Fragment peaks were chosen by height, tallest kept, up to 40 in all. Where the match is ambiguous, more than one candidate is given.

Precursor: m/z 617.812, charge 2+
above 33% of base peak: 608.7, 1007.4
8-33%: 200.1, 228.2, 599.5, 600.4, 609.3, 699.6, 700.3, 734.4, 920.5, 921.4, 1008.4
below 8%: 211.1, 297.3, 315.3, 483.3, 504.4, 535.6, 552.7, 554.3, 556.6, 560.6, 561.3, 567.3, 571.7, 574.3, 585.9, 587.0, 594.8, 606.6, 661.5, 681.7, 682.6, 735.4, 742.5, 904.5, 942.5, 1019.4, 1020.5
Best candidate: NLSWDDLLMK (prob. 0.99)
PTMs: none
Formula: C55H87N13O17S
Explained intensity: 62%
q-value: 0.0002
Precursor neutral mass: 1233.609 Da
Ions assigned:
| m/z | ion |
|---|---|
| 200.1 | a2 |
| 211.1 | b2-NH3 |
| 228.2 | b2 |
| 297.3 | b3-H2O |
| 315.3 | b3 |
| 483.3 | b4-H2O |
| 608.7 | prec-H2O²⁺ |
| 734.4 | y6 |
| 735.4 | y6 13C |
| 920.5 | y7 |
| 921.4 | y7 13C |
| 1007.4 | y8 |
| 1008.4 | y8 13C |

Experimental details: Origin (species): Magallana gigas. Recorded for this sample: material: gill mitochondria; extract: phosphoprotein-enriched mitochondrial proteins. Protein digestion was performed with trypsin. Fragment masses are of low resolution, good to about 0.5 m/z.